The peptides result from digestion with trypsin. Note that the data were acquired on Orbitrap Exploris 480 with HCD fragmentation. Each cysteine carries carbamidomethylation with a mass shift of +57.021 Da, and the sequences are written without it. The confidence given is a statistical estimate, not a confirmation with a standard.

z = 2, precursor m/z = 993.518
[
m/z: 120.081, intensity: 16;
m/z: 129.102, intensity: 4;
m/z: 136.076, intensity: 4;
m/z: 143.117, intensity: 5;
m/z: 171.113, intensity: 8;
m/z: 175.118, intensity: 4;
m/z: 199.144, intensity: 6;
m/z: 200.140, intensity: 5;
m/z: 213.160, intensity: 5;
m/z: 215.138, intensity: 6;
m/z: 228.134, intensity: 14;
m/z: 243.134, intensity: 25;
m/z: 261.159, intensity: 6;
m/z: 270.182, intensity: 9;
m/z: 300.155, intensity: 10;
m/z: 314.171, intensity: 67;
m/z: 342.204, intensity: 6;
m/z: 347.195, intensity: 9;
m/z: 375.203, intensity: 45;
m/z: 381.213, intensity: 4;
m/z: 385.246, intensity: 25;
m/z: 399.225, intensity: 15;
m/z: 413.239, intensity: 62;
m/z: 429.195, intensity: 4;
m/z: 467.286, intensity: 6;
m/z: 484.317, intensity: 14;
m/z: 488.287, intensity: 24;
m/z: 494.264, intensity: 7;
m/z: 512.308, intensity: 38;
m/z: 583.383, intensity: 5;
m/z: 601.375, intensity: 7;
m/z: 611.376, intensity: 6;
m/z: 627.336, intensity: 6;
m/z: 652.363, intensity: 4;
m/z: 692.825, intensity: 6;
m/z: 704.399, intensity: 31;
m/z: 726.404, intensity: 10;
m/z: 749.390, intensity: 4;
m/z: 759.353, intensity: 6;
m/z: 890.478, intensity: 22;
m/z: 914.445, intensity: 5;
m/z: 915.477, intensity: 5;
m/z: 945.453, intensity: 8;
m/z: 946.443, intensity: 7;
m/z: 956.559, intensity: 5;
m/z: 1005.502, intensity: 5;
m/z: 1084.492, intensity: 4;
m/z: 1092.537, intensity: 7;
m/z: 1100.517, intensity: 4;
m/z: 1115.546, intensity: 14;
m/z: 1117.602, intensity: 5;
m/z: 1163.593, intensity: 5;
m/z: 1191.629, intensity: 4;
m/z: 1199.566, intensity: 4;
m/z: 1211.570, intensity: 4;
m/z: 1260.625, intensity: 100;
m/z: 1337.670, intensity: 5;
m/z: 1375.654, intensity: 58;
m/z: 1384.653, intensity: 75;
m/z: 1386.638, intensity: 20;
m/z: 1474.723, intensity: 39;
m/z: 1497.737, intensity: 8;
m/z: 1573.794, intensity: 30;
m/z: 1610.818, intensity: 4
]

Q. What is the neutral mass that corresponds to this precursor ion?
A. The m/z less the proton mass (1.00728), all multiplied by 2, is 1985.021 Da.

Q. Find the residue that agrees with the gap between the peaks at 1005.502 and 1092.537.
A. The two peaks differ by 87.035; this matches serine (S), residue mass 87.032.

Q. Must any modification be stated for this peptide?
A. No modification to report.

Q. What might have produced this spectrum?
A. LEAVVVDPASDWPLFAEK
Confidence: secure, 99%

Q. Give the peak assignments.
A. 347.195 -> y3, 494.264 -> y4, 704.399 -> y6, 890.478 -> y7, 1005.502 -> y8, 1092.537 -> y9, 1260.625 -> y11, 1375.654 -> y12, 1474.723 -> y13, 1573.794 -> y14, 243.134 -> b2, 314.171 -> b3, 413.239 -> b4, 512.308 -> b5, 611.376 -> b6, 726.404 -> b7, 129.102 -> y1-H2O, 215.138 -> a2, 385.246 -> a4, 583.383 -> a6, 143.117 -> internal AV-CO, 171.113 -> internal AV, 199.144 -> internal VV, 261.159 -> internal LF, 270.182 -> internal AVV, 300.155 -> internal EAV, 399.225 -> internal EAVV, 120.081 -> immonium F